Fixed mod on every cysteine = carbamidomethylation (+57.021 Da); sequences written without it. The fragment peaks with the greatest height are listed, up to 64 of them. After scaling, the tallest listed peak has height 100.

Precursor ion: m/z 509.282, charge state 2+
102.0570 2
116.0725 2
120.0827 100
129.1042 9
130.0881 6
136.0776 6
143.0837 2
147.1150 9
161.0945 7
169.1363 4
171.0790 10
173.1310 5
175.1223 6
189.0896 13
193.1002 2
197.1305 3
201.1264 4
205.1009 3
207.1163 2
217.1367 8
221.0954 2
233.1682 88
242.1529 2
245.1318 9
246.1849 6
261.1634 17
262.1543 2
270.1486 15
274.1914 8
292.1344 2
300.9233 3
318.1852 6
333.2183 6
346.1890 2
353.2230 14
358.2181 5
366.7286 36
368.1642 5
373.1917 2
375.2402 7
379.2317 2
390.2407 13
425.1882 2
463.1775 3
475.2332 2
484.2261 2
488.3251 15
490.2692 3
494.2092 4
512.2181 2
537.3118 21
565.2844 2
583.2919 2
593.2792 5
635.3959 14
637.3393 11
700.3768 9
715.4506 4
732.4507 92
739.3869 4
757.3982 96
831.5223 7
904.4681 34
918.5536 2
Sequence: LFGYFGSVK, secure, 99%
PTMs: none
Intensity explained: 56%
Bond coverage: 8 of 8
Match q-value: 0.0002
Taxon: Carnobacterium divergens
Precursor neutral mass: 1016.549 Da
Residues whose order the peaks leave open: none
Identified fragments: y1 +K = 147.12; y2 +V = 246.18; y3 +S = 333.22; y4 +G = 390.24; y5 +F = 537.31; y6 +Y = 700.38; y7 +G = 757.40; y8 +F = 904.47; b2 +LF = 261.16; b3 +G = 318.19; y1-H2O = 129.10; y1-NH3 = 130.09; y7-H2O = 739.39; a2 = 233.17; int(GY-CO) = 193.10; int(FG) = 205.10; int(GY) = 221.10; int(FGS) = 292.13; int(FGY) = 368.16; int(GYFG) = 425.19; Imm-F = 120.08; Imm-Y = 136.08

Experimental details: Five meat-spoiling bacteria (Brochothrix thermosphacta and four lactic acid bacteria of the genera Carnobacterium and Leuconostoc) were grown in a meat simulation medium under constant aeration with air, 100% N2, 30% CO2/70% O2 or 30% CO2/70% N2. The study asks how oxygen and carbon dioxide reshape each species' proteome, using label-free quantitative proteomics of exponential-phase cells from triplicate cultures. Sample details: material: bacterial cells; medium: meat simulation medium; time: exponential growth phase. The digestion used trypsin. Instrument: Q Exactive HF-X; fragmentation: HCD.